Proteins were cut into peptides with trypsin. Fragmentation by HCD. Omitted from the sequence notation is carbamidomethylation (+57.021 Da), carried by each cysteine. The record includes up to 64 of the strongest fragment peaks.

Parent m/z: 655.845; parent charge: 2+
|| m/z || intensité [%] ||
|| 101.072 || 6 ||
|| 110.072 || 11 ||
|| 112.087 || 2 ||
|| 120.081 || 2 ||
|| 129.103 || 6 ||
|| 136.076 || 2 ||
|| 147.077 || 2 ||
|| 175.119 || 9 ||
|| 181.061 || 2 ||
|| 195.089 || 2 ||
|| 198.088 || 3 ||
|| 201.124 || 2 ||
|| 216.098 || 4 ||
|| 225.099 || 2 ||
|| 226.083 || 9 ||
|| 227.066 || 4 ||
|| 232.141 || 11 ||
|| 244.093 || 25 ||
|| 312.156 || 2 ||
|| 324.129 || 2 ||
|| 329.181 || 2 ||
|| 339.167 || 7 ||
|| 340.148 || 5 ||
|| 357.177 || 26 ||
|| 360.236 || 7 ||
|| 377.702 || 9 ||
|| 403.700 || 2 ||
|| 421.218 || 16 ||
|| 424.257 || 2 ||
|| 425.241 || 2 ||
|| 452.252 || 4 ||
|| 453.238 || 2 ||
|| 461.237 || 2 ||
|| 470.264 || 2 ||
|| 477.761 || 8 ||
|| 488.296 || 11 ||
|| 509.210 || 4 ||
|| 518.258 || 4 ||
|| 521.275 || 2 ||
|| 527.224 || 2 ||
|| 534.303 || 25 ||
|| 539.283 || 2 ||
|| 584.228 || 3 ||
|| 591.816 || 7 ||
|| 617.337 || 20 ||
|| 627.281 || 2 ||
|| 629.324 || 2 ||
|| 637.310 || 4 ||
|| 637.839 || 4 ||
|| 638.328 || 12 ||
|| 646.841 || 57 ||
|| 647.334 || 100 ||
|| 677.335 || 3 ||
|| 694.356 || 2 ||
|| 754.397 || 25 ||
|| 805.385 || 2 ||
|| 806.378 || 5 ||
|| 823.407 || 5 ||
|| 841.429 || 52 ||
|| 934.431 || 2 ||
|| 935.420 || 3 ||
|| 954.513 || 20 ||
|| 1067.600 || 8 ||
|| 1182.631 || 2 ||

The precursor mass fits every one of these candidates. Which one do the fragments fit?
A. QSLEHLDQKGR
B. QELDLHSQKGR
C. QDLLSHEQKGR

C, namely QDLLSHEQKGR. Matched fragment ions of the b and y series: 9 for A, 7 for B and 19 for C.

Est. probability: 0.99
Interpreted peaks: 101.072 = a1, 110.072 = immonium H, 112.087 = immonium R-NH3, 175.119 = y1, 201.124 = LS internal, 216.098 = a2, 225.099 = SH internal, 226.083 = b2-H2O, 227.066 = b2-NH3, 232.141 = y2, 244.093 = b2, 329.181 = a3, 339.167 = b3-H2O, 340.148 = b3-NH3, 357.177 = b3, 360.236 = y3, 377.702 = y6^2, 421.218 = y7^2, 452.252 = b4-H2O, 453.238 = b4-NH3, 470.264 = b4, 477.761 = y8^2, 488.296 = y4, 534.303 = y9^2, 539.283 = b5-H2O, 591.816 = y10^2, 617.337 = y5, 646.841 = p-H2O^2, 647.334 = p-NH3^2, 694.356 = b6, 754.397 = y6, 805.385 = b7-H2O, 841.429 = y7, 934.431 = b8-NH3, 954.513 = y8, 1067.600 = y9, 1182.631 = y10